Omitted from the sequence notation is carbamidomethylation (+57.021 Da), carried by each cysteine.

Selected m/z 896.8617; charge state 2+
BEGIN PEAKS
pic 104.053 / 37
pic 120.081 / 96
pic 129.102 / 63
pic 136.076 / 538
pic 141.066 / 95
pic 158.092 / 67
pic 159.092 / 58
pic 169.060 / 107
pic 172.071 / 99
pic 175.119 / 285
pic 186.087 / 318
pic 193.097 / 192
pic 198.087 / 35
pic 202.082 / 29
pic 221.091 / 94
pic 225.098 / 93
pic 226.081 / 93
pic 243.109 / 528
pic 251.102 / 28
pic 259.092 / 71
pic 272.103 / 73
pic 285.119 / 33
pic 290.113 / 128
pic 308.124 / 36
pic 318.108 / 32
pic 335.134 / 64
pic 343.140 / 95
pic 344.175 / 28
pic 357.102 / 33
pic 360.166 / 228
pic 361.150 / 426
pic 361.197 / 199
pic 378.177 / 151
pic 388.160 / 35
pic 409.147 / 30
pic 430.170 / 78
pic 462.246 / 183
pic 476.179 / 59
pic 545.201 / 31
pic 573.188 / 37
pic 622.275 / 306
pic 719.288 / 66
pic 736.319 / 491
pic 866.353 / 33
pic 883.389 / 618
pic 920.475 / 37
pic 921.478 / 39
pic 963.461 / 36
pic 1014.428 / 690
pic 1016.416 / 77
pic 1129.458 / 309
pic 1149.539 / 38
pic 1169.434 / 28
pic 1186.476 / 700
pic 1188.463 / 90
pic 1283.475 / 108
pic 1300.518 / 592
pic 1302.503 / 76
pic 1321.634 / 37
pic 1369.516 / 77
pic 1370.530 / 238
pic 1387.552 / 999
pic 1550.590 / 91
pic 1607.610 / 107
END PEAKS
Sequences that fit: {"ANGYSNGDMFNCTWR": 0.99}
Mods: only the fixed ones; Molecular formula: C75H105N23O25S2; Monoisotopic mass: 1791.7093 Da; Mass error: -0.3 ppm; Intensity explained: 78%; Bond coverage: 13 of 14; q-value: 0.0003
Matched peaks:
175.119	y1 +R
361.197	y2 +W
462.246	y3 +T
622.275	y4 +C
736.319	y5 +N
883.389	y6 +F
1014.428	y7 +M
1129.458	y8 +D
1186.476	y9 +G
1300.518	y10 +N
1387.552	y11 +S
186.087	b2 +AN
243.109	b3 +G
344.175	y2-NH3
719.288	y5-NH3
866.353	y6-NH3
1370.530	y11-NH3
169.060	b2-NH3
225.098	b3-H2O
226.081	b3-NH3
388.160	b4-H2O
476.179	b5-NH3
158.092	a2
172.071	NG internal
193.097	GY-CO internal
202.082	SN internal
221.091	GY internal
251.102	YS internal
290.113	GYS-H2O internal
308.124	GYS internal
335.134	NGY internal
104.053	Imm-M
120.081	Imm-F
136.076	Imm-Y
159.092	Imm-W

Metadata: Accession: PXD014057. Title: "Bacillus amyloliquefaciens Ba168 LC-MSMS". The sample was prepared from Bacillus amyloliquefaciens. Sample conditions: strain: Ba168 (CGMCC 6462); material: culture supernatant proteins; medium: inorganic nitrogen medium (glucose, ammonium sulfate); time: 72 h; extract: ammonium sulfate precipitate, tryptic digest. Peptides were produced with trypsin as the protease. The mass spectrometer used for acquisition was Q Exactive.